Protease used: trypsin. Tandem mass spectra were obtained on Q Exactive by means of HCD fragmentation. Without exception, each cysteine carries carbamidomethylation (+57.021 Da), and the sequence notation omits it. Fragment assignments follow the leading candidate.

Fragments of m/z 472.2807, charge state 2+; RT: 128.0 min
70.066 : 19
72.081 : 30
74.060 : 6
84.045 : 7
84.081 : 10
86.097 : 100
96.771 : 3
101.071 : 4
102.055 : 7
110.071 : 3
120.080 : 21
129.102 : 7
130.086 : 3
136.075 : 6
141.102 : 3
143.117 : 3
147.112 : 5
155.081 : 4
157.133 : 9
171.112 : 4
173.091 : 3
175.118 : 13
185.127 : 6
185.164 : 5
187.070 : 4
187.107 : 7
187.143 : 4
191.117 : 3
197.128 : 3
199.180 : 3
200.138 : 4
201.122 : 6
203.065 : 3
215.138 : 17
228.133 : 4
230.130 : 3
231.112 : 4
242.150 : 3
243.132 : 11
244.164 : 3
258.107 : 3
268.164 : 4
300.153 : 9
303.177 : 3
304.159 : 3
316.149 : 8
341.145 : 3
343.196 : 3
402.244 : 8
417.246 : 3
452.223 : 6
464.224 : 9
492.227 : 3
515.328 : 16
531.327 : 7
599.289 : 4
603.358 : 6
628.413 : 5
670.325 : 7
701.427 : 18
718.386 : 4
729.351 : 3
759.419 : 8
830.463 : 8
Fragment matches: 175.118 [y1 +R] | 303.177 [y3 +AG] | 402.244 [y4 +V] | 515.328 [y5 +I] | 628.413 [y6 +I] | 203.065 [b2 +SD] | 316.149 [b3 +L] | 228.133 [internal-VAG] | 72.081 [imm. V] | 86.097 [imm. L/I]
Potential peptides:
- SDLIIVAGR (0.85)
- something unlisted (0.15)
Modifications: none
Chemical formula: C41H74N12O13
Share of listed intensity explained: 37%
Bonds covered: 6 of 8
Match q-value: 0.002
Stretches of unproven order: S1-D2, A7-G8